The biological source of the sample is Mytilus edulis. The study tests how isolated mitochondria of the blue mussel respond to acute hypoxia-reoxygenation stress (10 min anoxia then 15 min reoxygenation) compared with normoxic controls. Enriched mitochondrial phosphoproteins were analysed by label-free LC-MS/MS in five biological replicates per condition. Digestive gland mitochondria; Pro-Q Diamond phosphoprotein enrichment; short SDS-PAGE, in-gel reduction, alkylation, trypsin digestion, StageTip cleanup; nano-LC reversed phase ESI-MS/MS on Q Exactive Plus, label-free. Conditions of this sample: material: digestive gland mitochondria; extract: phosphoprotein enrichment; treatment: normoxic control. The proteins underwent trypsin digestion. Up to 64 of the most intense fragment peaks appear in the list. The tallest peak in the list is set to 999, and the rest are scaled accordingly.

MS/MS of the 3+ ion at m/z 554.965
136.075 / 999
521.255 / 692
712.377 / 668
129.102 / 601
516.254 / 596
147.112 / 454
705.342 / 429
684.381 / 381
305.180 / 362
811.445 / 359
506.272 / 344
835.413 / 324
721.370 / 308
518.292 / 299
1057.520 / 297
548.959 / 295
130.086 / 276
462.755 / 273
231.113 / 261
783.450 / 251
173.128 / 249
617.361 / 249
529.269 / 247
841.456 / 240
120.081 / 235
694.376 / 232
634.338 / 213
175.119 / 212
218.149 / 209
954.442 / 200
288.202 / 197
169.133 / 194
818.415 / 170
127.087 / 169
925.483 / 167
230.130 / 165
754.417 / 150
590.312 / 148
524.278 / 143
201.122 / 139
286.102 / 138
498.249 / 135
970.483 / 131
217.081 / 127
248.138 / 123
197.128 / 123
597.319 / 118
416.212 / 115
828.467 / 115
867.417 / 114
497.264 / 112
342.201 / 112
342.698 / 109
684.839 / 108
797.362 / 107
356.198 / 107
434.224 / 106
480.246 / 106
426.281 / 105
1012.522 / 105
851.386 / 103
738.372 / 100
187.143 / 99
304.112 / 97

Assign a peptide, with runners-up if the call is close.
1) QFTRPVVNSLSESAK [0.99]

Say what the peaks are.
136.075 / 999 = n/a
521.255 / 692 = y5
712.377 / 668 = b6-NH3
129.102 / 601 = y1-H2O
516.254 / 596 = b4-NH3
147.112 / 454 = y1
705.342 / 429 = n/a
684.381 / 381 = n/a
305.180 / 362 = y3
811.445 / 359 = b7-NH3
506.272 / 344 = b9-H2O^2
835.413 / 324 = y8
721.370 / 308 = y7
518.292 / 299 = n/a
1057.520 / 297 = n/a
548.959 / 295 = p-H2O^3
130.086 / 276 = y1-NH3
462.755 / 273 = b8-H2O^2
231.113 / 261 = n/a
783.450 / 251 = n/a
173.128 / 249 = n/a
617.361 / 249 = n/a
529.269 / 247 = n/a
841.456 / 240 = n/a
120.081 / 235 = imm F
694.376 / 232 = y13^2
634.338 / 213 = y6
175.119 / 212 = n/a
218.149 / 209 = y2
954.442 / 200 = n/a
288.202 / 197 = n/a
169.133 / 194 = PV-CO internal
818.415 / 170 = n/a
127.087 / 169 = n/a
925.483 / 167 = b8-NH3
230.130 / 165 = n/a
754.417 / 150 = n/a
590.312 / 148 = n/a
524.278 / 143 = n/a
201.122 / 139 = y2-NH3
286.102 / 138 = SES-H2O internal
498.249 / 135 = n/a
970.483 / 131 = n/a
217.081 / 127 = SE internal
248.138 / 123 = a2
197.128 / 123 = PV internal
597.319 / 118 = n/a
416.212 / 115 = y4-H2O
828.467 / 115 = b7
867.417 / 114 = n/a
497.264 / 112 = n/a
342.201 / 112 = n/a
342.698 / 109 = n/a
684.839 / 108 = n/a
797.362 / 107 = n/a
356.198 / 107 = b6-H2O^2
434.224 / 106 = y4
480.246 / 106 = n/a
426.281 / 105 = n/a
1012.522 / 105 = b9-NH3
851.386 / 103 = n/a
738.372 / 100 = n/a
187.143 / 99 = n/a
304.112 / 97 = SES internal

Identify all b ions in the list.
b7.

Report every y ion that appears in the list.
y1, y2, y3, y4, y5, y6, y7, y8 and y13.

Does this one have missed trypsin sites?
None were missed.